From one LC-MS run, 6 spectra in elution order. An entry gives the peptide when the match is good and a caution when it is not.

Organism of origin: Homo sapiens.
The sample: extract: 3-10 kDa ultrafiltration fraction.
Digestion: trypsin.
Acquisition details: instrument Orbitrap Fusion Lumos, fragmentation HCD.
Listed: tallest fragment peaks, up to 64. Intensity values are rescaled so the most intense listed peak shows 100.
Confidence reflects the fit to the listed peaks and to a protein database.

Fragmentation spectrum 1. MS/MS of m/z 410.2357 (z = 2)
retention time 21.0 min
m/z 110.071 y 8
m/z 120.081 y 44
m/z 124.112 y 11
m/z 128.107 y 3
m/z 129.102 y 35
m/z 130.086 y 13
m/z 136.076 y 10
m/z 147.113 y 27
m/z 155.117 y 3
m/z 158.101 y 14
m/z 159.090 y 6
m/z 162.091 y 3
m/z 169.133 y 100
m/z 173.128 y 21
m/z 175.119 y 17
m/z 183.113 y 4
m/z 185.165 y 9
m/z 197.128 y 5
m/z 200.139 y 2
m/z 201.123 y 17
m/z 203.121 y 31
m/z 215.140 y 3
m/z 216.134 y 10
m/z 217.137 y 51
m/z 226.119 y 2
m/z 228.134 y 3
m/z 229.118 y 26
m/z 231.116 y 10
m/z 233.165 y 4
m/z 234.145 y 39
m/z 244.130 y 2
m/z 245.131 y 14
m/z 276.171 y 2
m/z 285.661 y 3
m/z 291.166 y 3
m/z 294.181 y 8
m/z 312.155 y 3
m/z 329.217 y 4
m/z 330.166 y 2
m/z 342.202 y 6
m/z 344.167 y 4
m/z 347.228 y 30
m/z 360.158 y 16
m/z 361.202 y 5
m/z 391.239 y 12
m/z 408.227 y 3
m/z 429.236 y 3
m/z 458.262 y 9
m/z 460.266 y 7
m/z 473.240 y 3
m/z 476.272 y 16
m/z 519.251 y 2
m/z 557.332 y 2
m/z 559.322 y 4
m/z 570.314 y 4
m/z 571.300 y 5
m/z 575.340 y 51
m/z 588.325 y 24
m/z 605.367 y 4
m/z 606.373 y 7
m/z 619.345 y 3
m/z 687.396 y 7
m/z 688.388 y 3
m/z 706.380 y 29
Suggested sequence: LMVELSK (prob. 85%); or another sequence or form (prob. 15%)
Precursor error: -0.4 ppm
Bond coverage: 6 of 6
Interpreted peaks:
ion	m/z
y1-H2O	129.10
y1-NH3	130.09
y1	147.11
y2-H2O	216.13
a2	217.14
y2	234.15
b2	245.13
internal ELS-H2O	312.16
y3-H2O	329.22
internal ELS	330.17
internal VEL	342.20
y3	347.23
internal MVE	360.16
internal VELS	429.24
y4-H2O	458.26
b4	473.24
y4	476.27
y5-H2O	557.33
y5	575.34
y6	706.38

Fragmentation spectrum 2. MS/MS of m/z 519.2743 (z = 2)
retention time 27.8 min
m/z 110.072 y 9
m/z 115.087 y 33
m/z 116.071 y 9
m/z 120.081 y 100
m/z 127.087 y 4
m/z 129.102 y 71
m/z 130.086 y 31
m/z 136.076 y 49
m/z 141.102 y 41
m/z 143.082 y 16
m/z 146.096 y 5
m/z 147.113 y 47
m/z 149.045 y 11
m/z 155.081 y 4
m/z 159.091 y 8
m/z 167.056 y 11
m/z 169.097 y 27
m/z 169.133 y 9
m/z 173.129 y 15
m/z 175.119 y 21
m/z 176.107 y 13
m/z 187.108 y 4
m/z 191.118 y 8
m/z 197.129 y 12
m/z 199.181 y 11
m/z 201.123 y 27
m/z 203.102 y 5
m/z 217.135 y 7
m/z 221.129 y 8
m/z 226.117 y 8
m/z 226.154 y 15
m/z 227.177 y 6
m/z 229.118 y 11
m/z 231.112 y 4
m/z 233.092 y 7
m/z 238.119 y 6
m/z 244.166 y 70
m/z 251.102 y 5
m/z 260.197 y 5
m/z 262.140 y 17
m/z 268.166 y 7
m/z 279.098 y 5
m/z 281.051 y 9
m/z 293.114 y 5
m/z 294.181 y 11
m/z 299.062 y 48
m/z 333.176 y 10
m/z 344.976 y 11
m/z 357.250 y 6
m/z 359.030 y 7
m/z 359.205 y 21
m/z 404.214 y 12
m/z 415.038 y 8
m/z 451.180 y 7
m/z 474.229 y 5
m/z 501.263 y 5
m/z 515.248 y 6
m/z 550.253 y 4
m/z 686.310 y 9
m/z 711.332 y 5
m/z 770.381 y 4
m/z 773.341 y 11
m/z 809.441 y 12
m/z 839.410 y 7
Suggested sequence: no confident match

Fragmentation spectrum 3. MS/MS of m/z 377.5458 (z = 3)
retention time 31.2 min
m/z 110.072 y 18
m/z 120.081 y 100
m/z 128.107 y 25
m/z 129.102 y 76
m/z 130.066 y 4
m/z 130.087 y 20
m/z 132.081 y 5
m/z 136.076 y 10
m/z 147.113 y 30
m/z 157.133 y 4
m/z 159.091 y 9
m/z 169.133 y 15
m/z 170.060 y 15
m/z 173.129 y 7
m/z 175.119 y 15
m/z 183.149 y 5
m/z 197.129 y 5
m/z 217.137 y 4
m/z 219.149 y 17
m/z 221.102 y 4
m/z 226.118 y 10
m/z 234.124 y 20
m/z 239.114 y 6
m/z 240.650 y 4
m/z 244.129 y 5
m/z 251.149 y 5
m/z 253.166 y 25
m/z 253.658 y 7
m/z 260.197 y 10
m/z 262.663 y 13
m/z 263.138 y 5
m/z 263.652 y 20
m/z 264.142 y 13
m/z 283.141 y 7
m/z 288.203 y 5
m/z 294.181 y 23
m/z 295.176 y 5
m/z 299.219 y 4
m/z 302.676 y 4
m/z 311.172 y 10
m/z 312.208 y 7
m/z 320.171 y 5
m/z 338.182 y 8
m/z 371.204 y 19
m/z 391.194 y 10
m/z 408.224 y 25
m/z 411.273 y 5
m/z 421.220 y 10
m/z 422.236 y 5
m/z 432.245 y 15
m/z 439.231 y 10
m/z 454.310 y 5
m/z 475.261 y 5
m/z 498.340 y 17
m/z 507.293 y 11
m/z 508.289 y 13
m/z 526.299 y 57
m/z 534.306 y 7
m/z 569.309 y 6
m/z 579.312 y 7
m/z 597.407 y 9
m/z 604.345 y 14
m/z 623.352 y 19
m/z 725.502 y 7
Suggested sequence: TPVEVPVGGFK via the M+1 peak (prob. 99%)
Bond coverage: 5 of 10
Species: Homo sapiens
Interpreted peaks:
ion	m/z
imm. F	120.08
y1-H2O	129.10
y1-NH3	130.09
y1	147.11
y2	294.18
y6^2	302.68
internal PVGG	311.17
y4-NH3	391.19
y4	408.22
y5	507.29
y6	604.35

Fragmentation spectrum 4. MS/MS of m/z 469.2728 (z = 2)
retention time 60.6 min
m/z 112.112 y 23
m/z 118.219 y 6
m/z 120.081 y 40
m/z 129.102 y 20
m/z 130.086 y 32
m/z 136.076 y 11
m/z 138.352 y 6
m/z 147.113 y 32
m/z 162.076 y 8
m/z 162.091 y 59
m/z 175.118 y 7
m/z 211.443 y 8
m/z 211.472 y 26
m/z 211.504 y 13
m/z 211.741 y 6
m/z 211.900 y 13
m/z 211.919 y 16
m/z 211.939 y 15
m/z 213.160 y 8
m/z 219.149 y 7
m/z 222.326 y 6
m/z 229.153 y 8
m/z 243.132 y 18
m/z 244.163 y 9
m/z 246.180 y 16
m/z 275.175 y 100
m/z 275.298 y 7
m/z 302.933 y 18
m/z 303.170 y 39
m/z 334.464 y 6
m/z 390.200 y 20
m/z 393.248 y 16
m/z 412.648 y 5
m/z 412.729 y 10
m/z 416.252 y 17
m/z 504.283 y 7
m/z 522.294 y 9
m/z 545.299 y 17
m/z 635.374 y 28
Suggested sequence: [Delta:H(2)C(2)]-LYIEFVK (prob. 90%)
Precursor error: -1.1 ppm
Bond coverage: 5 of 6
Species: Homo sapiens
Interpreted peaks:
ion	m/z
a1	112.11
imm. F	120.08
y1-H2O	129.10
y1-NH3	130.09
imm. Y	136.08
y1	147.11
y2-NH3	229.15
internal IE	243.13
y2	246.18
a2	275.18
b2	303.17
internal IEF	390.20
y3	393.25
b3	416.25
y4-H2O	504.28
y4	522.29
b4	545.30
y5	635.37

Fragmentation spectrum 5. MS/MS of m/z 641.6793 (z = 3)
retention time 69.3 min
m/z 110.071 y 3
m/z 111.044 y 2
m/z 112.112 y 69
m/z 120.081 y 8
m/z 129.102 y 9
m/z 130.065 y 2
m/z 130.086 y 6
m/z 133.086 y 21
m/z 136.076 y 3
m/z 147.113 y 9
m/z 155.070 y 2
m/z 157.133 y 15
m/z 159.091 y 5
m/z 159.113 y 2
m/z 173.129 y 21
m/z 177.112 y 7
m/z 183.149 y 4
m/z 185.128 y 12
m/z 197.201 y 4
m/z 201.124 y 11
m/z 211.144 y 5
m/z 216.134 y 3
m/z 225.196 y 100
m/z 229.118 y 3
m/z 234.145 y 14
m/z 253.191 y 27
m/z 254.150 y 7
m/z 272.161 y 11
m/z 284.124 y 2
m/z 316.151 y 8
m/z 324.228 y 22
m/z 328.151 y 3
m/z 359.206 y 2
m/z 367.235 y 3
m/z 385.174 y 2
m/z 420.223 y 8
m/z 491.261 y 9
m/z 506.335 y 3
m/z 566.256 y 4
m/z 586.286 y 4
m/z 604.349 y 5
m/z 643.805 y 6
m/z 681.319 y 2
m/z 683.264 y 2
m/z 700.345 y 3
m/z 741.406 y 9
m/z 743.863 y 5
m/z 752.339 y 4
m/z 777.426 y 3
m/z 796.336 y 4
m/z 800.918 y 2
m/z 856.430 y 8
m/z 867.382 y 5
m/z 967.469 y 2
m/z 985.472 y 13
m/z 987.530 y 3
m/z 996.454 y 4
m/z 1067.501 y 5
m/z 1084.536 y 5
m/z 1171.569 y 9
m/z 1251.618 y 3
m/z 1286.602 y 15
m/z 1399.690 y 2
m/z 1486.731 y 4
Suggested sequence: [Delta:H(2)C(2)]-LIALSIDSVEDHLAWSK (prob. 85%); or another sequence or form (prob. 15%)
Precursor error: +0.6 ppm
Bond coverage: 15 of 16
Species: Homo sapiens
Interpreted peaks:
ion	m/z
imm. H	110.07
a1	112.11
y1-H2O	129.10
y1-NH3	130.09
y1	147.11
internal IA-CO	157.13
imm. W	159.09
internal LS-CO	173.13
internal IA	185.13
internal LS	201.12
y2-H2O	216.13
a2	225.20
internal ID	229.12
y2	234.15
b2	253.19
internal ALS-H2O	254.15
internal ALS	272.16
internal SID	316.15
b3	324.23
y3	420.22
y4	491.26
b5-H2O	506.34
y10^2	586.29
y5	604.35
y11^2	643.81
y12^2	700.35
y6	741.41
y13^2	743.86
y7	856.43
y8-H2O	967.47
y8	985.47
y9-NH3	1067.50
y9	1084.54
y10	1171.57
y11	1286.60
y12	1399.69
y13	1486.73

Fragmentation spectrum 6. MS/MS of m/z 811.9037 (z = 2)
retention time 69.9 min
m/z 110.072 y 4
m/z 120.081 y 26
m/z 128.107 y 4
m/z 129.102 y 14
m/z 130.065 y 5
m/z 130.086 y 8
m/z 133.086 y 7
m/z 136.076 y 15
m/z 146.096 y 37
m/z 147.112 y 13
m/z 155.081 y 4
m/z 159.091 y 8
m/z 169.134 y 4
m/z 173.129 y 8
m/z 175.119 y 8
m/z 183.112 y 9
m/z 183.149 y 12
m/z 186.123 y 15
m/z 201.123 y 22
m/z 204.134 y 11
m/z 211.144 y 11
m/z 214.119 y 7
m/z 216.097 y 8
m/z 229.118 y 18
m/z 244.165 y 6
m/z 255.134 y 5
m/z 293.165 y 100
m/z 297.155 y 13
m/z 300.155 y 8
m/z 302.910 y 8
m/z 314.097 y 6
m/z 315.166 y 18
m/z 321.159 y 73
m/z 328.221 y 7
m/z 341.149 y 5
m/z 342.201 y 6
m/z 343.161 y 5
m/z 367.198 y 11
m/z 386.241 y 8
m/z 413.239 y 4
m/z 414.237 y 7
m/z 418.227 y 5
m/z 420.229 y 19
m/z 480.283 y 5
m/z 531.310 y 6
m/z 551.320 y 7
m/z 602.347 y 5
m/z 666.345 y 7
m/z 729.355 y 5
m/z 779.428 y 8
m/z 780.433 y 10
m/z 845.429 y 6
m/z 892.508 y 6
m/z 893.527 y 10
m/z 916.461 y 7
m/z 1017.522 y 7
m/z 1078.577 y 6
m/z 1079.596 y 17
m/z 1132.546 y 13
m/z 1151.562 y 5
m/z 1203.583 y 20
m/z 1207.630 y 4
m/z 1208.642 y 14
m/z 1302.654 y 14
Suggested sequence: [Delta:H(2)C(2)]-FFVADTANEALEAAK (prob. 80%); or another sequence or form (prob. 20%)
Interpreted peaks:
ion	m/z
imm. F	120.08
y1-H2O	129.10
y1-NH3	130.09
a1	146.10
y1	147.11
y2-NH3	201.12
a2	293.17
b2	321.16
y4	418.23
b3	420.23
y5	531.31
y6	602.35
y8	845.43
y9	916.46
y10	1017.52
y11	1132.55
y12	1203.58
y13	1302.65